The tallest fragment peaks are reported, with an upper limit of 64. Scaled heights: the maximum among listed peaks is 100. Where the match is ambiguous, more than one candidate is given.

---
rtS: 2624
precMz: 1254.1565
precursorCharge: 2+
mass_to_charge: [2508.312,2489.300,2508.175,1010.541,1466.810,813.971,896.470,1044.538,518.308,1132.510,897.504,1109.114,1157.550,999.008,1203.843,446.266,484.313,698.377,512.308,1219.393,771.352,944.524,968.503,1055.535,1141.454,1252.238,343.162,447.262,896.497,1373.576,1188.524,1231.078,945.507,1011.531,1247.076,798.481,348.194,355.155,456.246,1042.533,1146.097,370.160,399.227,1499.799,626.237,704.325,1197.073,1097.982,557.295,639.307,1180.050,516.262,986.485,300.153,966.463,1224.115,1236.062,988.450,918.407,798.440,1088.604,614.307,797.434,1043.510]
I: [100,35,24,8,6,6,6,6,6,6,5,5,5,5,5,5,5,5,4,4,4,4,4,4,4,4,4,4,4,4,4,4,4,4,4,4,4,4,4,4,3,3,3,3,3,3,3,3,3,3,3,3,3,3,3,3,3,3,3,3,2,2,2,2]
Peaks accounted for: -
Sequence: no confident match

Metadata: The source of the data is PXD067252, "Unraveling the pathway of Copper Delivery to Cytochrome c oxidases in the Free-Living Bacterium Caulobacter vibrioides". The origin of the sample is Caulobacter vibrioides NA1000. The sample: strain: NA1000; material: whole cells. Proteolysis was carried out with trypsin. The experiment used timsTOF Pro as its mass spectrometer.